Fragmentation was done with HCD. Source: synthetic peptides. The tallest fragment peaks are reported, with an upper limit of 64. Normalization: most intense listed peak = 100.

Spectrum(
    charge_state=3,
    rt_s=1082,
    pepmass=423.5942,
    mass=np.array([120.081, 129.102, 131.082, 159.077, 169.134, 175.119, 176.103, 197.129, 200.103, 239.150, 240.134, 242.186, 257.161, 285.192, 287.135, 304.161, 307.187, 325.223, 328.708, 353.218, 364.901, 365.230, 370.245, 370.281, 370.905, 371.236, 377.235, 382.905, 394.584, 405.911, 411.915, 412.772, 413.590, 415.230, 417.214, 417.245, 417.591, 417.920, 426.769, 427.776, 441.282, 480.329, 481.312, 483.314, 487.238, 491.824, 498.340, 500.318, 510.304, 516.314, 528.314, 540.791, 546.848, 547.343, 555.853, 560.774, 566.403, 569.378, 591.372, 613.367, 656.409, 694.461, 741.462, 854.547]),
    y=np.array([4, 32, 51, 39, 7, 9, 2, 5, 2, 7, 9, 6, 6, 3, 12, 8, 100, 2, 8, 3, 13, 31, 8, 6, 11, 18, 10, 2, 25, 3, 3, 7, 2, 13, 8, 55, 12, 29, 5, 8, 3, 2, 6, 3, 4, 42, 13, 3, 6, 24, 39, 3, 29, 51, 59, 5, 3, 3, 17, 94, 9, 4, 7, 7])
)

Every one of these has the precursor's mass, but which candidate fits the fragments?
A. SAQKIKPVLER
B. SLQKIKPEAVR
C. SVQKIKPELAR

Result: A, SAQKIKPVLER. Match counts for b and y ions: 22 for A, 2 for B and 2 for C.

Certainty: near certain, 99%
Peak assignments:
* 131.082 = a2
* 159.077 = b2
* 169.134 = int(PV-CO)
* 175.119 = y1
* 197.129 = int(PV)
* 200.103 = int(AQ)
* 242.186 = int(KI)
* 257.161 = int(QK)
* 287.135 = b3
* 304.161 = y2
* 307.187 = y5^2
* 325.223 = int(KPV)
* 328.708 = b6^2
* 370.245 = int(QKI)
* 370.281 = int(KIK)
* 370.905 = y9^3
* 371.236 = y6^2
* 377.235 = b7^2
* 394.584 = y10^3
* 415.230 = b4
* 417.245 = y3
* 417.591 = p-H2O^3
* 417.920 = p-NH3^3
* 426.769 = b8^2
* 427.776 = y7^2
* 441.282 = int(AQKI)
* 483.314 = b9^2
* 491.824 = y8^2
* 498.340 = int(QKIK)
* 500.318 = a5
* 510.304 = b5-H2O
* 516.314 = y4
* 528.314 = b5
* 546.848 = y9-H2O^2
* 547.343 = y9-NH3^2
* 555.853 = y9^2
* 591.372 = y10^2
* 613.367 = y5
* 656.409 = b6
* 741.462 = y6
* 854.547 = y7